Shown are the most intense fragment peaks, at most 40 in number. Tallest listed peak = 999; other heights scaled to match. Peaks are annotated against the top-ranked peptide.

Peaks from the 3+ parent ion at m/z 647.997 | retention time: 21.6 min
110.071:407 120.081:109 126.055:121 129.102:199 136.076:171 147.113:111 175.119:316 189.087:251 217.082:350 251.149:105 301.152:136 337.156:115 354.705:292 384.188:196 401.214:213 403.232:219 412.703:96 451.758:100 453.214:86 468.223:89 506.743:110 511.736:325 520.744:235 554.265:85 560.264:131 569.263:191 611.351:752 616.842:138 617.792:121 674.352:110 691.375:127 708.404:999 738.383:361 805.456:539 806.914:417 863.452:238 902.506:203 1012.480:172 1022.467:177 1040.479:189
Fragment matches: 110.071: imm. H, 175.119: y1, 189.087: a2, 217.082: b2, 251.149: internal LH, 354.705: y6(2+), 384.188: y3-NH3, 401.214: y3, 403.232: y7(2+), 451.758: y8(2+), 468.223: b8-H2O(2+), 511.736: b9-H2O(2+), 520.744: b9(2+), 560.264: b10-H2O(2+), 569.263: b10(2+), 611.351: y5, 616.842: y11(2+), 617.792: b11(2+), 674.352: y12(2+), 691.375: y6-NH3, 708.404: y6, 738.383: y13(2+), 805.456: y7, 806.914: y14(2+), 863.452: y15(2+), 902.506: y8, 1012.480: a9, 1022.467: b9-H2O, 1040.479: b9
Top candidate: SELHQDRSSPPPPLPER
Posterior probability: 0.99
Close rivals: n/a
PTMs: none
Molecular formula: C83H132N26O28
Theoretical neutral mass: 1940.9704 Da
Observed mass: 1940.969 Da
Residues whose order the peaks leave open: S1-E2, R7-S9, P13-L14, P15-E16

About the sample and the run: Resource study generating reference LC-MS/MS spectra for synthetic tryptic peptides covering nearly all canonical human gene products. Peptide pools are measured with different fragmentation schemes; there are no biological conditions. The sample: run type: standard. For these spectra the fragmentation method was HCD. These are synthetic peptides, not a digest.